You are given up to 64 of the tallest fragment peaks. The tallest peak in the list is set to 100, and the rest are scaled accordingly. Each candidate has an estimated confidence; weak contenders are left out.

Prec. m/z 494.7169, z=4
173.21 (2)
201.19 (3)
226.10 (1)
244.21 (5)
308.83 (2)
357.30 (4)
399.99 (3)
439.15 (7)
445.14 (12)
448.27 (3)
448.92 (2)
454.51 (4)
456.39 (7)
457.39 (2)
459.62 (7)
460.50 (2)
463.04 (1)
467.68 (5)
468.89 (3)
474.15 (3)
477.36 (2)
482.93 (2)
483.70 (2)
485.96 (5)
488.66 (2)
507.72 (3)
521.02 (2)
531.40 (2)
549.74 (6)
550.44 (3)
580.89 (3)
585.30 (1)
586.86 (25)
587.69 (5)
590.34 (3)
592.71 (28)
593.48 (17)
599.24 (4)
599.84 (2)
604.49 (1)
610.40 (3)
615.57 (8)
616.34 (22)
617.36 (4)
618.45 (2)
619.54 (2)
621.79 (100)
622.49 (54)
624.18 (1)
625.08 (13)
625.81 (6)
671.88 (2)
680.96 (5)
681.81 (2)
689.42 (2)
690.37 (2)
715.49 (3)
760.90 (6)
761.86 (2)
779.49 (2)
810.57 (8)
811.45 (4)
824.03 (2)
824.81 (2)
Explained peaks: y2 +PK at 244.21, y3 +I at 357.30, y4 +V at 456.39, y5 +C[Carbamidomethyl] at 616.34, y11²⁺ at 715.49, y13²⁺ +GC[Carbamidomethyl] at 824.03, y14³⁺ +E at 592.71, y15³⁺ +S at 621.79, b2 +IS at 201.19, b11²⁺ at 680.96, b12²⁺ +C[Carbamidomethyl] at 760.90, b13²⁺ +V at 810.57, y14-H2O³⁺ at 586.86, a2 at 173.21, y4 isotope at 457.39, y5 isotope at 617.36
Possible sequences:
- ISEGC[Carbamidomethyl]DHHC[Carbamidomethyl]TYC[Carbamidomethyl]VIPK [99%]
Modified residues: carbamidomethylation on C5, carbamidomethylation on C9 and carbamidomethylation on C12
Chemical formula: C82H126N24O27S3
Monoisotopic mass: 1974.8386 Da
Matched intensity: 50%
Backbone bonds with an ion: 8 of 15
Source protein: Ribosomal protein uS12 methylthiotransferase RimO (rimO, A0AAC9QWS1)
Position in protein: 152-167
Observed mass: 1974.838 Da

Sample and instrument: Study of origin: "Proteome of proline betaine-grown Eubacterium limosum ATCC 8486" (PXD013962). The specimen is from Eubacterium limosum. Recorded for this sample: strain: ATCC 8486; material: cells; medium: defined medium with 50 mM proline betaine; treatment: growth substrate proline betaine. Digest: trypsin. MS instrument: Orbitrap Fusion. MS2 resolution: low (0.5 m/z tolerance).